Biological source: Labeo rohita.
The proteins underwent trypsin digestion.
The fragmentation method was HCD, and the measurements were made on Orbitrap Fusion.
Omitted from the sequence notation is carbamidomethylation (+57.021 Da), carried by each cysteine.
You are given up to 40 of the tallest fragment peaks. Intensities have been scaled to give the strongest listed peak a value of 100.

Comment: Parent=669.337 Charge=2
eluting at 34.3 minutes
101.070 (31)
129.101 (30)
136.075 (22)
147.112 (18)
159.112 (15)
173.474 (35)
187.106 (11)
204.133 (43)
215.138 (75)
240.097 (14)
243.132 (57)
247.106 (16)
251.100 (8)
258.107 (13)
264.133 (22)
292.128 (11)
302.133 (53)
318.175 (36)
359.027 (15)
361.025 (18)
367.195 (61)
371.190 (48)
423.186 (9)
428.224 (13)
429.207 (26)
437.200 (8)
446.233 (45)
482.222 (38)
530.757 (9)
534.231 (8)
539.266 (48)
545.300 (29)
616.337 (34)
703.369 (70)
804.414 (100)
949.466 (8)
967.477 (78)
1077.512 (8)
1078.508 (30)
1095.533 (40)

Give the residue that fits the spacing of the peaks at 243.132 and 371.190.
The spacing of 128.058 matches glutamine (Q), whose residue mass is 128.059.

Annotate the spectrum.
147.11 [y1] | 318.18 [y3] | 446.23 [y4] | 545.30 [y5] | 616.34 [y6] | 703.37 [y7] | 804.41 [y8] | 967.48 [y9] | 1095.53 [y10] | 243.13 [b2] | 371.19 [b3] | 1077.51 [b10] | 129.10 [y1-H2O] | 428.22 [y4-H2O] | 429.21 [y4-NH3] | 949.47 [y9-H2O] | 1078.51 [y10-NH3] | 539.27 [y10-H2O^2] | 215.14 [a2] | 240.10 [internal-EQ-H2O] | 258.11 [internal-EQ] | 264.13 [internal-QY-CO] | 292.13 [internal-QY] | 423.19 [internal-YTSA] | 101.07 [immonium Q] | 136.08 [immonium Y]

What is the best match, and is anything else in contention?
LEQYTSAVQGNK
Estimated confidence: 0.99